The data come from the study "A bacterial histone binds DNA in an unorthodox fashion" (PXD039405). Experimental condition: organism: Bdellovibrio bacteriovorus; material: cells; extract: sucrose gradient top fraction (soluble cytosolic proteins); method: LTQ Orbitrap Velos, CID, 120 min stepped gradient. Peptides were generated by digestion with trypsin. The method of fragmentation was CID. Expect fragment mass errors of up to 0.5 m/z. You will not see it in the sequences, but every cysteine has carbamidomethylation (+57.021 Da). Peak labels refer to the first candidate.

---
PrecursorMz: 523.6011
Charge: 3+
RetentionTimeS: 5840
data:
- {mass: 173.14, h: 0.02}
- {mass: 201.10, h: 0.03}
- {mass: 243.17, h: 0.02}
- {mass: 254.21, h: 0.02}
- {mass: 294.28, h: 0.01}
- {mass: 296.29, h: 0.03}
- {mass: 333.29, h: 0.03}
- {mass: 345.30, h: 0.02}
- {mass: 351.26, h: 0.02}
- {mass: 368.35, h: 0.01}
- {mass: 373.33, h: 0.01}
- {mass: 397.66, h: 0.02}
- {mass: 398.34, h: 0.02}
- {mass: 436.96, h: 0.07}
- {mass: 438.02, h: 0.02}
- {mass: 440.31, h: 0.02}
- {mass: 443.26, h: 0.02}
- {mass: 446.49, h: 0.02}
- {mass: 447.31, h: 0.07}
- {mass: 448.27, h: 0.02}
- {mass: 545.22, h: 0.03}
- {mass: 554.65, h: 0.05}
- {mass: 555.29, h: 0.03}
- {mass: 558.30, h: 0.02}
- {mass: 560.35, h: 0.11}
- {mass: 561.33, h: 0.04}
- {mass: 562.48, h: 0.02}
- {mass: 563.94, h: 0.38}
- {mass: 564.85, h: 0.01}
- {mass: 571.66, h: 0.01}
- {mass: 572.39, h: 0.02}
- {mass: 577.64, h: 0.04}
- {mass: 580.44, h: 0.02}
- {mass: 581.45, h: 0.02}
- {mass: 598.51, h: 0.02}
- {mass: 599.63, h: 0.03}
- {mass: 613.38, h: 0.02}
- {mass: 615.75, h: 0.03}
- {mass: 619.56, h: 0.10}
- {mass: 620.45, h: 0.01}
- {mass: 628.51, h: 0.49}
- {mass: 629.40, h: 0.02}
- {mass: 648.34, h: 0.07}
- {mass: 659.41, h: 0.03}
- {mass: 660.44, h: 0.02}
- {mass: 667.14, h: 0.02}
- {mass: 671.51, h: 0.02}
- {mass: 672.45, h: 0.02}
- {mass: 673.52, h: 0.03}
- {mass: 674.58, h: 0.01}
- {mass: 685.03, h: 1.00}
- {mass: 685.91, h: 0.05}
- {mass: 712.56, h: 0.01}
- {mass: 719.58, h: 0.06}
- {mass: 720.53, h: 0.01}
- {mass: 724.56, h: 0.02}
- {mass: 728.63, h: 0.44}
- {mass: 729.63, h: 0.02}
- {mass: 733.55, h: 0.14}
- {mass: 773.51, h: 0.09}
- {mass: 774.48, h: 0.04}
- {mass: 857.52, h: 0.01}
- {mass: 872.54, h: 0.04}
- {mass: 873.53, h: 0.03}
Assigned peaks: 345.30 [y3 +GLR]; 613.38 [y5 +MH]; 563.94 [y10^2]; 628.51 [y11^2 +E]; 685.03 [y12^2 +L]; 728.63 [y13^2 +S]; 201.10 [b2 +LS]; 572.39 [b5 +LEE]; 619.56 [y11-18^2]; 296.29 [b3-18]
Top candidate: LSLEEANQAMHGLR
Match probability: 99%
PTMs: none
Calculated mass: 1567.7777 Da
Precursor mass error: +2.4 ppm
Backbone bonds with an ion: 7 of 13
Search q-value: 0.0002
Protein match: Pyruvate dehydrogenase E1 component (B9G79_16325, A0A1Z3NC53)
Order taken from the database: A6-A9, M10-H11, G12-R14